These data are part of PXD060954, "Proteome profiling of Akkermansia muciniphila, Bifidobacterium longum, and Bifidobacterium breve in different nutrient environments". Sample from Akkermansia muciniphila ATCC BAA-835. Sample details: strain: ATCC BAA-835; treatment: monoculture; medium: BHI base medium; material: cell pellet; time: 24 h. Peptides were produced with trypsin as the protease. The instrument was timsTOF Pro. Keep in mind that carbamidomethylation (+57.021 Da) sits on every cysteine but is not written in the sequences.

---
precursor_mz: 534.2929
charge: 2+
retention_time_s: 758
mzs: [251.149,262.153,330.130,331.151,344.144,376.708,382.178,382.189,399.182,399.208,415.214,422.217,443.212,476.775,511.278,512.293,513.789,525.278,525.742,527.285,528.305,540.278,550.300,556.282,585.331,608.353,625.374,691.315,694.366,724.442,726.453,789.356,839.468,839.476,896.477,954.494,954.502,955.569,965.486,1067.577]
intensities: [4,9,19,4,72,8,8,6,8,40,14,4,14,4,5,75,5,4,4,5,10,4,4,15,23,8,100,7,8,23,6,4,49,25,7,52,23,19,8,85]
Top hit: LDDVILHSR
Probability correct: 0.99
Molecular formula: C46H78N14O15; Mass error: -5.5 ppm; Intensity explained: 66%; Backbone bonds with an ion: 7 of 8; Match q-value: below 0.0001; From protein: Polymer-forming cytoskeletal protein (Amuc_1453, B2UL02); Taxon: Akkermansia muciniphila; Neutral mass: 1066.571 Da; Residues whose order the peaks leave open: S8-R9
Fragment ions:
625.374,y5
1067.577,parent
512.293,y4
344.144,b3
399.208,y3
839.476,y7
954.502,y8
724.442,y6
330.130,internal DDV
443.212,b4
415.214,a4
262.153,y2
382.178,y3-NH3
608.353,y5-NH3
251.149,internal LH